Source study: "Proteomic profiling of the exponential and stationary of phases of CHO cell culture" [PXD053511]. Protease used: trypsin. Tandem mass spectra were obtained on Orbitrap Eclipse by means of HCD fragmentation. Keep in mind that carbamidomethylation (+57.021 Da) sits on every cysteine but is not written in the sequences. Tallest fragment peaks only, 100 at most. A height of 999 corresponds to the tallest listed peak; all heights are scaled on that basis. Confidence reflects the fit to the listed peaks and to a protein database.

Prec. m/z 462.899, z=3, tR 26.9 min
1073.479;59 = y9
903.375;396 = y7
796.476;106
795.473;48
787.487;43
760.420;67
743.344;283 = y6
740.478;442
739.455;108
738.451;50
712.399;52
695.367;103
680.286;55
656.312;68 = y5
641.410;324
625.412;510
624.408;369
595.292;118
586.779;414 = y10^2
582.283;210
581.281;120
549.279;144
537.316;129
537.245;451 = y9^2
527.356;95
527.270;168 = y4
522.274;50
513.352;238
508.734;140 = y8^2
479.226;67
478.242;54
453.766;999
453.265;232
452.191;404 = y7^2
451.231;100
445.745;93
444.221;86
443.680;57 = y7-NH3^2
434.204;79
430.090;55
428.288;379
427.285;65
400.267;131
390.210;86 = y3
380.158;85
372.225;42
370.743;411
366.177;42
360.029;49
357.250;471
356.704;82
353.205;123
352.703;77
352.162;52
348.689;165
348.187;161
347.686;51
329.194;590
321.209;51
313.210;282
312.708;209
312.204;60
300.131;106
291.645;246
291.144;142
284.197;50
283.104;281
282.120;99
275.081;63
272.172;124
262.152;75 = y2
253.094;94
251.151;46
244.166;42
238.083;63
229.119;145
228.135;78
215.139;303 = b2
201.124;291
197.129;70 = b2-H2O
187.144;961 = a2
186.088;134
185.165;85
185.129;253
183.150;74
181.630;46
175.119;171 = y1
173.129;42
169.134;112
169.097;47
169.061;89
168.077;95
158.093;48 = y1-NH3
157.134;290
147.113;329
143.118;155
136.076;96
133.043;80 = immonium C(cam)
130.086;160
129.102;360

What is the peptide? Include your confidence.
TLVGICSEHQSR
ID confidence: 0.99
Apparently also in the isolation window: AIVQLKPR, 2+, precursor 462.80. Ions: 185.13 (b2), 272.17 (y2), 284.20 (b3), 400.27 (y3), 513.35 (y4), 641.41 (y5), 740.48 (y6)